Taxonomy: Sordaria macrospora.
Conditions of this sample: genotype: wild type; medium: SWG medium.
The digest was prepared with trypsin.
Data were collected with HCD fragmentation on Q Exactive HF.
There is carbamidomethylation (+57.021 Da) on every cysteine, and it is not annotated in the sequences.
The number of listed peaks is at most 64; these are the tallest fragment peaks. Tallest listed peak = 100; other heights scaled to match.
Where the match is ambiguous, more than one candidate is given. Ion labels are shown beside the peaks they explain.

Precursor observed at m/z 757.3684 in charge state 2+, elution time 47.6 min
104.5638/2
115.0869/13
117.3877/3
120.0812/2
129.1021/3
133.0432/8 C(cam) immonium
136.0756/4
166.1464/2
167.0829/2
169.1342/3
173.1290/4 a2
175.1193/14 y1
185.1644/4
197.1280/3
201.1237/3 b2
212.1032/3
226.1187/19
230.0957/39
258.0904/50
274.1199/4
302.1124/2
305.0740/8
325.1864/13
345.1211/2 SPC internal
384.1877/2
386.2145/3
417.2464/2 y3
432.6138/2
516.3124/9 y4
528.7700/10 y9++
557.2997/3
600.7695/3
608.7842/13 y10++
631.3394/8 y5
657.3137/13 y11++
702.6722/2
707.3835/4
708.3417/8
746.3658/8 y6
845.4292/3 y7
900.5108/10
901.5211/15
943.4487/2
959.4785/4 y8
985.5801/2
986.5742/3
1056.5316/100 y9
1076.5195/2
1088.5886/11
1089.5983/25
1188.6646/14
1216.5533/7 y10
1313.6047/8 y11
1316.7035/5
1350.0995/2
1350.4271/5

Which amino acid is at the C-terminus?
Arginine, symbol R.

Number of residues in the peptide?
13 amino acid residues.

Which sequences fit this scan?
LSPCPNVDDVLER
Est. probability: 0.99